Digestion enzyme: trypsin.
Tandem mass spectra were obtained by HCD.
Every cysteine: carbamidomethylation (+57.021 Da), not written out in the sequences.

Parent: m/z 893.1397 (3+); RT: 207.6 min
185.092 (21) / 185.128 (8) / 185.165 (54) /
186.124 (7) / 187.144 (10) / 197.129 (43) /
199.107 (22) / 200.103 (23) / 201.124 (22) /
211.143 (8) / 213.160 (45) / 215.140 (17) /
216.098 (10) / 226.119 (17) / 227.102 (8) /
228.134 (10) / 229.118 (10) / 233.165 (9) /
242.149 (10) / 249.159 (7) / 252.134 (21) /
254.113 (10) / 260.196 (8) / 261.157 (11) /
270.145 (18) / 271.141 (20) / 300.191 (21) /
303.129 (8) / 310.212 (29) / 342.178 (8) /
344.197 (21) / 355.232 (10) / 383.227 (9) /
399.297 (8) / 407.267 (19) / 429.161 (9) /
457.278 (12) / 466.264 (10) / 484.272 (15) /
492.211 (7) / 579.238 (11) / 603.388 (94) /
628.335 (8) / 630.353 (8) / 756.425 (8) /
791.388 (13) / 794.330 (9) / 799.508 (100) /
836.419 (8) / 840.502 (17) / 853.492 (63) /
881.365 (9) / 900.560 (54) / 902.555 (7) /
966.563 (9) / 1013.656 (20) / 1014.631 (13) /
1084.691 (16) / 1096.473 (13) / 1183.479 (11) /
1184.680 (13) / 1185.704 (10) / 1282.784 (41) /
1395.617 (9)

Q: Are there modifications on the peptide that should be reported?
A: None.

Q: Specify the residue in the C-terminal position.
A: K (lysine).

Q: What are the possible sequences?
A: VISPSSGYSSQSNTPTALTPVPVFLK
Est. probability: 99%

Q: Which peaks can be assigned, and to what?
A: 185.092 (internal-SP), 185.128 (internal-AL), 185.165 (a2+), 187.144 (internal-LT-CO), 197.129 (internal-PV), 199.107 (internal-TP), 201.124 (internal-IS), 213.160 (b2+), 215.140 (internal-LT), 216.098 (internal-SQ), 252.134 (internal-PTA-H2O), 260.196 (y2+), 270.145 (internal-PTA), 300.191 (b3+), 303.129 (internal-SSQ), 344.197 (internal-PVF), 383.227 (internal-PTAL), 407.267 (y3+), 457.278 (internal-PVFL), 466.264 (b5-H2O+), 484.272 (b5+), 492.211 (internal-PSSGY), 579.238 (internal-PSSGYS), 603.388 (y5+), 628.335 (b7+), 791.388 (b8+), 799.508 (y7+), 900.560 (y8+), 1013.656 (y9+), 1084.691 (y10+), 1185.704 (y11+), 1282.784 (y12+), 1395.617 (b14+)

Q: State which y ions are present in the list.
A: y2, y3, y5, y7, y8, y9, y10, y11 and y12.

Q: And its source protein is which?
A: NHS-like protein 1 (NHSL1, Q5SYE7), residues 849 to 874.